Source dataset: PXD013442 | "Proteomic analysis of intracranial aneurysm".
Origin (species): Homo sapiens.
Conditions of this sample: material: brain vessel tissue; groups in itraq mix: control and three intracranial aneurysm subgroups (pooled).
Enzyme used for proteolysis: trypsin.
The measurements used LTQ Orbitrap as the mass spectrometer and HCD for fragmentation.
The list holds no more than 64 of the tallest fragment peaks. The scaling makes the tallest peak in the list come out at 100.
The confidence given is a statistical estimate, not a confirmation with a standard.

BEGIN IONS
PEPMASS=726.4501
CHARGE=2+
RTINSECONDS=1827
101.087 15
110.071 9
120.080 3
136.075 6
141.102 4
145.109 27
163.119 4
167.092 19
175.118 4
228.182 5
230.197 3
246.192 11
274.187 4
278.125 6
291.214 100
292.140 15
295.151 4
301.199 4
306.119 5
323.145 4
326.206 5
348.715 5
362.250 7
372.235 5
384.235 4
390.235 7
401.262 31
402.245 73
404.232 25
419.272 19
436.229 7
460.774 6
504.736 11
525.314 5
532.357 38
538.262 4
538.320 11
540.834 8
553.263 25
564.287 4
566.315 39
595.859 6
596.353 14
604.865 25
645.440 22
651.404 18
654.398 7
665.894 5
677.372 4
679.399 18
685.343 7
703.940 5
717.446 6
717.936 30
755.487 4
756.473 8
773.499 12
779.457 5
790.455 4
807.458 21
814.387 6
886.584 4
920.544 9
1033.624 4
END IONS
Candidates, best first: {"(+144.10)-VQH(+57.02)IQLLQK(+144.10)": "good"}
PTMs: an iTRAQ 4-plex tag on the N-terminus, carbamidomethylation on H3 and an iTRAQ 4-plex tag on K9
Theoretical neutral mass: 1450.8864 Da
Mass error: -0.5 ppm
Explained intensity: 73%
Bond coverage: 8 of 8
Protein's organism: Homo sapiens
Order not fixed by the main ion series: none
What each peak is: 110.071: H immonium; 145.109: intact tag; 274.187: y1-NH3; 291.214: y1; 295.151: int(QH(+57.02)-CO); 323.145: int(QH(+57.02)); 372.235: b2; 401.262: y2-H2O; 402.245: y2-NH3; 404.232: b5^2; 419.272: y2; 436.229: int(QH(+57.02)I); 460.774: b6^2; 532.357: y3; 538.320: a3; 540.834: y7^2; 564.287: int(QH(+57.02)IQ); 566.315: b3; 596.353: y8-NH3^2; 604.865: y8^2; 645.440: y4; 651.404: a4; 679.399: b4; 717.446: parent-H2O^2; 717.936: parent-NH3^2; 756.473: y5-NH3; 773.499: y5; 779.457: a5; 807.458: b5; 886.584: y6; 920.544: b6; 1033.624: b7